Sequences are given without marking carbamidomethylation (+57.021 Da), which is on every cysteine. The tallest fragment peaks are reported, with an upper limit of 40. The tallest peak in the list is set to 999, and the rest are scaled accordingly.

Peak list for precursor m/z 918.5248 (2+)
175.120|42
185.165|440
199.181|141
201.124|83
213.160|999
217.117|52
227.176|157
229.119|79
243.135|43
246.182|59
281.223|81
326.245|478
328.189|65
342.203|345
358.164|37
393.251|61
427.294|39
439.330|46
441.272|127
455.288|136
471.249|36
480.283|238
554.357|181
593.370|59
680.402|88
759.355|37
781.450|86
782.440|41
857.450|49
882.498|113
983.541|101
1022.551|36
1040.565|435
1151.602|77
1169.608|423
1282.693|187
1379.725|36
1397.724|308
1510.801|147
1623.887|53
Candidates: {"VLLLDIEGTTTSISFVK": 0.99}
Monoisotopic mass: 1835.0292 Da
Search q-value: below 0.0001
Species: Bombyx mori
Neutral mass: 1835.035 Da
Ions assigned:
  213.160 b2
  326.245 b3
  185.165 a2
  1040.565 y10
  1169.608 y11
  342.203 LLD internal
  1397.724 y13
  480.283 y4
  1282.693 y12
  554.357 b5
  227.176 LL internal
  1510.801 y14
  199.181 LL-CO internal
  455.288 LLLD internal
  882.498 y8
  983.541 y9
  680.402 y6
  781.450 y7
  201.124 SI internal
  229.119 LD internal
  1151.602 y11-H2O
  393.251 y3
  593.370 y5
  246.182 y2
  1623.887 y15
  439.330 b4
  243.135 IE internal
  358.164 DIE internal
  471.249 LDIE internal
  1022.551 y10-H2O

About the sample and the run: The sample under study is from Bombyx mori. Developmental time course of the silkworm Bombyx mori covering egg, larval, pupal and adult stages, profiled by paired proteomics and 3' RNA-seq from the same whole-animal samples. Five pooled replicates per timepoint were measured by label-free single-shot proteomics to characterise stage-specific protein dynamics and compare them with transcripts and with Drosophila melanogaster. The sample: material: whole animal; time: pupa, day 3 post-pupation; stage: pupa. The proteins underwent trypsin digestion. Fragmentation by HCD; spectra measured on Orbitrap Exploris 480.